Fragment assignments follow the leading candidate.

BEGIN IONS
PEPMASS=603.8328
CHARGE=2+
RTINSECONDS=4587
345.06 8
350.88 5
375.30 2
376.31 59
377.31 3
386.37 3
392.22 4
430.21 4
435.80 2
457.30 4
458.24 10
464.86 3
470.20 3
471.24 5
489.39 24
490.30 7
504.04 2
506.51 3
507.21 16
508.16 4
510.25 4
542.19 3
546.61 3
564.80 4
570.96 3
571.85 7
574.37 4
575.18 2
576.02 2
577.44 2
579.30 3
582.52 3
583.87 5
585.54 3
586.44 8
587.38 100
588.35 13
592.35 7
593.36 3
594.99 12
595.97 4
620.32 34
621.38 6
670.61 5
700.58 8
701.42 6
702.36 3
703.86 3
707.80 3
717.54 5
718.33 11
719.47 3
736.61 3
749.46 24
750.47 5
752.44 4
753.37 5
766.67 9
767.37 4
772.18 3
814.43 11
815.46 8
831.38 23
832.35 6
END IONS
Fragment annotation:
376.31: y1+
377.31: y1+ 13C
392.22: b3+
507.21: b4+
508.16: b4+ 13C
587.38: y3+
588.35: y3+ 13C
594.99: parent-H2O++
620.32: b5+
621.38: b5+ 13C
700.58: y4+
814.43: b7-NH3+
815.46: y5+
831.38: b7+
832.35: b7+ 13C
Proposed peptide: YDIDLPNK(tmt)
Estimated probability: 99%
Modifications: a TMT 6/10/11-plex tag on K8; Chemical formula: C52[13C]4H88N11[15N]O17; Theoretical neutral mass: 1205.6495 Da; Mass error: +1.3 ppm; Species: Homo sapiens; Observed mass: 1205.651 Da; Order taken from the database: Y1-I3, P6-N7

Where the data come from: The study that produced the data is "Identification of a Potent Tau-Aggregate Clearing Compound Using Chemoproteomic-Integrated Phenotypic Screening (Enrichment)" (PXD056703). Sampled organism(s): Homo sapiens. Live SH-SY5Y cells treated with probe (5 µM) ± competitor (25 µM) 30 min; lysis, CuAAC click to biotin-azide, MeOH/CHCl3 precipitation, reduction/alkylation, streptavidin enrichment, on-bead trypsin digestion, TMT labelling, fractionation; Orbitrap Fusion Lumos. Sample conditions: strain: SH-SY5Y; material: cell lysate; extract: streptavidin enrichment of probe-labelled proteins. Protease for the digest: trypsin. The spectra come from Orbitrap Fusion Lumos, and fragmentation was by CID. Fragments were measured at unit resolution, so match them within 0.5 m/z.